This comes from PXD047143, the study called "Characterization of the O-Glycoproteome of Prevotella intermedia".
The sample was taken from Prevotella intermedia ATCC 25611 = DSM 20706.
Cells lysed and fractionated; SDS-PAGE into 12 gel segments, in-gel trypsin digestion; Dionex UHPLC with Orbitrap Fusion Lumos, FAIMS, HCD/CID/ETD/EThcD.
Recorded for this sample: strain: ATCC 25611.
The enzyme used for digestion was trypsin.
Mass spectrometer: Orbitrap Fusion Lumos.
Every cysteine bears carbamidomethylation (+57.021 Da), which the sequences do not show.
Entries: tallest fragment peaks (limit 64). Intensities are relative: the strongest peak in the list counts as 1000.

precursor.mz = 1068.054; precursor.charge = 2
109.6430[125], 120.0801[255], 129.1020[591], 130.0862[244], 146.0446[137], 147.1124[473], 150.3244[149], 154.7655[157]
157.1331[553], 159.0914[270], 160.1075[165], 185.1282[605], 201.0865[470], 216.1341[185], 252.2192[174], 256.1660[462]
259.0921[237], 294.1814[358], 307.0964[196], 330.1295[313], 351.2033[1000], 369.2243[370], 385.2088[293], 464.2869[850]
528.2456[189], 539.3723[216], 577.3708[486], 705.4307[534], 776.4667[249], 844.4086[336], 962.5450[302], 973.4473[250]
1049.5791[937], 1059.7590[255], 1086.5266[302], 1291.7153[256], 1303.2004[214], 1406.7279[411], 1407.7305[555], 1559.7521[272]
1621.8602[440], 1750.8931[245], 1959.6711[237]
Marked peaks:
ion	m/z
y1	147.1124
y2	294.1814
y3	351.2033
y4	464.2869
y5	577.3708
y6	705.4307
y7	776.4667
y8	962.5450
y9	1049.5791
y11	1291.7153
y12	1406.7279
y14	1621.8602
y15	1750.8931
b2	185.1282
b3	256.1660
b4	385.2088
b8	844.4086
b9	973.4473
b10	1086.5266
y1-18	129.1020
y1-17	130.0862
a2	157.1331
internal-AE	201.0865
internal-SK	216.1341
internal-EE	259.0921
internal-AEE	330.1295
immonium F	120.0801
immonium W	159.0914
y12 isotope	1407.7305
Call: AIAEESKDELSWAQIIGFK
Confidence in the match: very strong
Formula: C97H151N23O31; Monoisotopic mass: 2134.0946 Da; Share of listed intensity explained: 81%; Source protein: Ribosome maturation factor RimM (rimM, A0A2G9IH08); Residues: 90-108; Observed mass: 2134.093 Da; Residues whose order the peaks leave open: A1-I2, S6-K7